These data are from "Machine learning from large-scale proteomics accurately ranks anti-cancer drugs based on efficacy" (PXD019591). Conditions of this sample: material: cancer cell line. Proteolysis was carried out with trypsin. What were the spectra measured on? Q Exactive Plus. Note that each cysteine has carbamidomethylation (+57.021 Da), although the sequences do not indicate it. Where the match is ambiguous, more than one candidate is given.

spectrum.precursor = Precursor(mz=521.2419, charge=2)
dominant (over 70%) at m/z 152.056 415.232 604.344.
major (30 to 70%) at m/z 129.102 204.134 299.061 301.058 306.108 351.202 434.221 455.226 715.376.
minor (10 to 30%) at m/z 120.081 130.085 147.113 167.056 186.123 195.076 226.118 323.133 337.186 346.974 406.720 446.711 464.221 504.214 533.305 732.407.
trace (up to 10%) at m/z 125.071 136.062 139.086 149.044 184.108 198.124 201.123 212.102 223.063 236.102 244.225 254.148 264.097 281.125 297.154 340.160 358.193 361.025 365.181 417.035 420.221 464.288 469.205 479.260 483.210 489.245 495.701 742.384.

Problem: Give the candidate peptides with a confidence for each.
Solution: NPQAS(ph)LFGK - confident

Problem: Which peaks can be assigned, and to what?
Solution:
  120.08 immonium F
  129.10 y1-H2O
  130.09 y1-NH3
  147.11 y1
  184.11 a2
  186.12 y2-H2O
  195.08 b2-NH3
  204.13 y2
  212.10 b2
  297.15 internal-PQA
  323.13 b3-NH3
  340.16 b3
  351.20 y3
  415.23 y8-H3PO4^2
  464.22 y8^2
  464.29 y4
  533.31 y5-H3PO4
  604.34 y6-H3PO4
  732.41 y7-H3PO4

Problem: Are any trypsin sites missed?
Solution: None were missed.

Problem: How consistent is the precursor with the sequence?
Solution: The theoretical m/z is 521.2419, which gives an error of 0.0 ppm.

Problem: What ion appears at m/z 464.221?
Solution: The peak at m/z 464.221 comes from y8^2, that is, the last 8 residues (PQASLFGK), charge 2+.

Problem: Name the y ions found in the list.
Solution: y1, y2, y3, y4 and y8.